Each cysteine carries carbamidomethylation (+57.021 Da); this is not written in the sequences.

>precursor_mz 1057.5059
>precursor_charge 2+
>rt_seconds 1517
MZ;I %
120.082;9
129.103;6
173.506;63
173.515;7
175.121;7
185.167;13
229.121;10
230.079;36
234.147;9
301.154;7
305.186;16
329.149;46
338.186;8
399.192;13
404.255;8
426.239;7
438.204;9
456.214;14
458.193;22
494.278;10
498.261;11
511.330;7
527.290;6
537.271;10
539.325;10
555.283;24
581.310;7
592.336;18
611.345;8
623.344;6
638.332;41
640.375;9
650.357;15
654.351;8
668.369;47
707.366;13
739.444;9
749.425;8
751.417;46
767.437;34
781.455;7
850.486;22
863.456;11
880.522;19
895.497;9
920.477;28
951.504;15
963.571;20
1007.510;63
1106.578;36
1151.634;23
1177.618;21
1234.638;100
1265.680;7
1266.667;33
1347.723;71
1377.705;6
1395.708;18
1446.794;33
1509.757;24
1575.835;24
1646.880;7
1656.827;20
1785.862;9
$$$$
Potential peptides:
  NDVEFNEN[Deamidated]GMLVLGSGVYR: 0.98
Calculated monoisotopic mass: 2112.9786 Da
Bonds covered: 15 of 18
Source protein: Carbamoyl phosphate synthase arginine-specific large chain (CPA2, P03965)
Residues: 572-590
Species: Saccharomyces cerevisiae
Precursor neutral mass: 2112.997 Da
Fragment matches: 120.08 is F immonium, 175.12 is y1, 230.08 is b2, 301.15 is a3, 329.15 is b3, 338.19 is y2, 458.19 is b4, 494.28 is y4, 581.31 is y5, 638.33 is y6, 751.42 is y7, 850.49 is y8, 963.57 is y9, 1151.63 is y11, 1266.67 is y12, 1377.71 is y13-H2O, 1395.71 is y13, 1509.76 is y14, 1656.83 is y15, 1785.86 is y16

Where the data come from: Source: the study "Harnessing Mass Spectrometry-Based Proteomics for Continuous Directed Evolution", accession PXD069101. The sample comes from Saccharomyces cerevisiae. Recorded for this sample: method: nano C18 LC, Orbitrap Fusion DDA, label-free. For digestion, trypsin was used. Fragmentation: HCD.